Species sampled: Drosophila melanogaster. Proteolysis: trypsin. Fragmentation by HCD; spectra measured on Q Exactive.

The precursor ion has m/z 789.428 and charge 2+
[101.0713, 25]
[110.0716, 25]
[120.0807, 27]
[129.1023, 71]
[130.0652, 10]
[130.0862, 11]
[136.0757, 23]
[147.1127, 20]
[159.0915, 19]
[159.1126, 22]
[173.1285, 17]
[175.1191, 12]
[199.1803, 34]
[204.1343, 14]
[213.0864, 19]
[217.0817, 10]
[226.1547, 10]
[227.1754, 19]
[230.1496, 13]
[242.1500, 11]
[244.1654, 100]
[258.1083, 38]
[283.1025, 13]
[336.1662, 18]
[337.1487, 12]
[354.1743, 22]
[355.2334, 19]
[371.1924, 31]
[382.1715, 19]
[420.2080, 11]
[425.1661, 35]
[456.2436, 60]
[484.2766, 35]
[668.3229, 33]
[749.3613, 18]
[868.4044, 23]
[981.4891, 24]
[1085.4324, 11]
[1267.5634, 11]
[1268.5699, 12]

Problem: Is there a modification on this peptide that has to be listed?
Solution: No, none.

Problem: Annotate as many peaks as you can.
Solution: 147.1127 (y1), 244.1654 (y2), 456.2436 (y4), 668.3229 (y6), 868.4044 (y8), 981.4891 (y9), 227.1754 (b2), 355.2334 (b3), 484.2766 (b4), 129.1023 (y1-H2O), 130.0862 (y1-NH3), 226.1547 (y2-H2O), 199.1803 (a2), 371.1924 (int. IQE), 425.1661 (int. PDPD), 101.0713 (Imm-Q)

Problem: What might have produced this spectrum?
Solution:
1. IIQEILAEPDPDPK: 0.99

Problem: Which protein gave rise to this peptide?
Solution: GEO08928p1 (Irbp18, Q9VTE8), residues 97 to 110.

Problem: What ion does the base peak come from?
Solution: For m/z 244.1654, the assignment is y2: the last 2 residues (PK), charge 1+.

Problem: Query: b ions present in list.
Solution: b2, b3 and b4.